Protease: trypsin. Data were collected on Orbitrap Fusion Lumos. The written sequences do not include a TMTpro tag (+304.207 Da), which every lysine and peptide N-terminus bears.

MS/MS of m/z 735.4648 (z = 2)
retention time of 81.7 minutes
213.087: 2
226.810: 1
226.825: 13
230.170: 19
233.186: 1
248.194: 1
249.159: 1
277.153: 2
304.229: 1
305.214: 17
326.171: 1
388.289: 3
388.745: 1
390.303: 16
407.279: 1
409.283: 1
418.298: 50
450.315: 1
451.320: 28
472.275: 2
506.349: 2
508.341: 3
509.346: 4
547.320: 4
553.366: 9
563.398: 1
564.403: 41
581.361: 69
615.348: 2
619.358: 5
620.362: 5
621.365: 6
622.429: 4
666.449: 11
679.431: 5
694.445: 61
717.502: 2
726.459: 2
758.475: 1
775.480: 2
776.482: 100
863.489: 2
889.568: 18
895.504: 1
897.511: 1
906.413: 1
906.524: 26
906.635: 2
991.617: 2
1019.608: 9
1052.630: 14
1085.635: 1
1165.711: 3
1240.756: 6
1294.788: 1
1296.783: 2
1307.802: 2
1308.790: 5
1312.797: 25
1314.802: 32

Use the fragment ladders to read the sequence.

Given a precursor m/z of 735.4648 and a charge of 2+, the neutral mass equals 1468.915 Da.

y series, C-terminal residue first, counted from water plus a proton (19.018):
y1 451.320: +432.302 = K(+304.21)
y2 564.403: +113.083 = L/I
y3 679.431: +115.028 = D
y4 776.482: +97.051 = P
y5 889.568: +113.086 = L/I
y6 1052.630: +163.062 = Y
From the final y ion to the full peptide (MH+): 417.29 = L/I with the terminal +304.21

b series from the N-terminal end, starting value H+ (1.007):
b1 418.298: +417.291 = L/I with the terminal +304.21
b2 581.361: +163.063 = Y
b3 694.445: +113.084 = L/I
b5 906.524: +212.079 = possibly D + P
b6 1019.608: +113.084 = L/I
Last b ion to whole peptide (MH+, less water): 432.30 = K(+304.21)

Result: LYLPDIK, 1468.915 Da (calculated). Note that the steps do not separate L from I.

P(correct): 99%
Peak annotations: 213.087 (PD internal), 249.159 (YL-CO internal), 277.153 (YL internal), 305.214 (whole tag), 326.171 (LPD internal), 388.745 (y4 2+), 390.303 (a1), 418.298 (b1), 451.320 (y1), 553.366 (a2), 564.403 (y2), 581.361 (b2), 666.449 (a3), 679.431 (y3), 694.445 (b3), 726.459 (parent-H2O 2+), 758.475 (y4-H2O), 776.482 (y4), 889.568 (y5), 906.524 (b5), 991.617 (a6), 1019.608 (b6), 1052.630 (y6)